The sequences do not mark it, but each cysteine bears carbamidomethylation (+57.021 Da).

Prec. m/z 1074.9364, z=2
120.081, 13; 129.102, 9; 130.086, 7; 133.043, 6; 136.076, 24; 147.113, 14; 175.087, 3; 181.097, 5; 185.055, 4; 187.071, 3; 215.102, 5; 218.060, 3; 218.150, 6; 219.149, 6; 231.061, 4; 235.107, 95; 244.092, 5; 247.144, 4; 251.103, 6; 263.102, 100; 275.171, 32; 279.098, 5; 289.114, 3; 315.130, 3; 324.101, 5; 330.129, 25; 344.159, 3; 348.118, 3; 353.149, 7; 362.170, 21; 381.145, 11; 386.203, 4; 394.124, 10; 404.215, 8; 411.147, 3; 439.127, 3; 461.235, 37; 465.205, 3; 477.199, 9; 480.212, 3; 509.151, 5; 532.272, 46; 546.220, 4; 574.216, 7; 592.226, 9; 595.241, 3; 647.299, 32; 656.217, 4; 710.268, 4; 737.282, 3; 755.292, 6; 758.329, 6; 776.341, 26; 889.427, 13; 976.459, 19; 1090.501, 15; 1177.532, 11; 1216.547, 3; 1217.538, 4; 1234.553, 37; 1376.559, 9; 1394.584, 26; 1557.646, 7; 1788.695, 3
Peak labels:
  147.113 y1 +K
  218.150 y2 +A
  275.171 y3 +G
  404.215 y4 +E
  461.235 y5 +G
  532.272 y6 +A
  647.299 y7 +D
  776.341 y8 +E
  889.427 y9 +L
  976.459 y10 +S
  1090.501 y11 +N
  1177.532 y12 +S
  1234.553 y13 +G
  1394.584 y14 +C
  1557.646 y15 +Y
  263.102 b2 +DF
  362.170 b3 +V
  477.199 b4 +D
  592.226 b5 +D
  755.292 b6 +Y
  129.102 y1-H2O
  130.086 y1-NH3
  386.203 y4-H2O
  758.329 y8-H2O
  1216.547 y13-H2O
  1217.538 y13-NH3
  344.159 b3-H2O
  574.216 b5-H2O
  737.282 b6-H2O
  235.107 a2
  187.071 int(DA)
  215.102 int(VD)
  218.060 int(CG)
  219.149 int(FV-CO)
  231.061 int(DD)
  244.092 int(DAG)
  247.144 int(FV)
  251.103 int(DY-CO)
  279.098 int(DY)
  289.114 int(SNS)
  315.130 int(AGEG)
  324.101 int(YC)
  330.129 int(VDD)
  394.124 int(DDY)
  439.127 int(DYC)
  120.081 immonium F
  133.043 immonium C(cam)
  136.076 immonium Y
Rank 1: DFVDDYCGSNSLEDAGEGAK, very strong, 99%
PTMs: only the fixed ones | Explained intensity: 91% | Neutral mass: 2147.858 Da

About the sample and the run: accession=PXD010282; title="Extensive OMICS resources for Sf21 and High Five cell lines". The study's record names Spodoptera frugiperda and Trichoplusia ni. The sample: strain: Sf21; material: cells; extract: tryptic peptides, high pH reversed-phase prefractionated; method: MaxQuant Andromeda peak list, HCD FTMS. Peptides were generated by digestion with trypsin. Charge deconvolution was applied to those fragments whose charge was readable.